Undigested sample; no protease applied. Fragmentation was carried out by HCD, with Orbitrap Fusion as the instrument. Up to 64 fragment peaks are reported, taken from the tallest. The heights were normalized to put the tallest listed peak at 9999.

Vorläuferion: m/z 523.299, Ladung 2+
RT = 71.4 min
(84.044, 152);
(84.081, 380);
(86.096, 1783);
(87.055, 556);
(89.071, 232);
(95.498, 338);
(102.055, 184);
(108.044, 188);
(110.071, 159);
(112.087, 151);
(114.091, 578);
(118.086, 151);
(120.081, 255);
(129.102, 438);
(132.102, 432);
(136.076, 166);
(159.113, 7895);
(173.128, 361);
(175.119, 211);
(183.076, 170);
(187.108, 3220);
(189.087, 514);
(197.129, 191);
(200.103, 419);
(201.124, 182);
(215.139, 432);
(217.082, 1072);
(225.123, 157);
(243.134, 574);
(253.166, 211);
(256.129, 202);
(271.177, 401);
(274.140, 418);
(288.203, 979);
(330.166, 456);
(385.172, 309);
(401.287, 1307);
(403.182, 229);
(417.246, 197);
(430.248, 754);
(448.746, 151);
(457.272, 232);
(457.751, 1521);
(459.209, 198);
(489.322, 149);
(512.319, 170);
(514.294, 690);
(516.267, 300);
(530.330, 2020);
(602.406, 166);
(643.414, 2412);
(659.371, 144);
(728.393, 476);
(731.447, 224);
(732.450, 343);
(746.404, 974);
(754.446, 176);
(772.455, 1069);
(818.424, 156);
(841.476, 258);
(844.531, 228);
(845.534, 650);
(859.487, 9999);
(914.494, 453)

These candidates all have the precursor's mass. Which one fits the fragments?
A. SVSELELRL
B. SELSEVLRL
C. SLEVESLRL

Option A, SVSELELRL. Matched b and y ions stand at 14 for A, 7 for B and 7 for C.

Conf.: 99%
Matched peaks: {"y1+": 132.102, "y2+": 288.203, "y3+": 401.287, "y4+": 530.330, "y5+": 643.414, "y6+": 772.455, "y7+": 859.487, "y7++": 430.248, "b2+": 187.108, "b3+": 274.140, "b4+": 403.182, "b5+": 516.267, "b8+": 914.494, "b8++": 457.751, "y1-H2O+": 114.091, "y2-NH3+": 271.177, "y4-H2O+": 512.319, "y6-H2O+": 754.446, "y7-H2O+": 841.476, "b3-H2O+": 256.129, "b4-H2O+": 385.172, "b8-H2O++": 448.746, "a2+": 159.113, "precursor-H2O++": 514.294, "int(SE-CO)": 189.087, "int(EL-CO)": 215.139, "int(SE)": 217.082, "int(EL-H2O)": 225.123, "int(EL)": 243.134, "int(SEL)": 330.166, "int(SELE)": 459.209, "imm(E-H2O)": 84.044, "imm(L/I)": 86.096, "imm(E)": 102.055, "imm(R-NH3)": 112.087}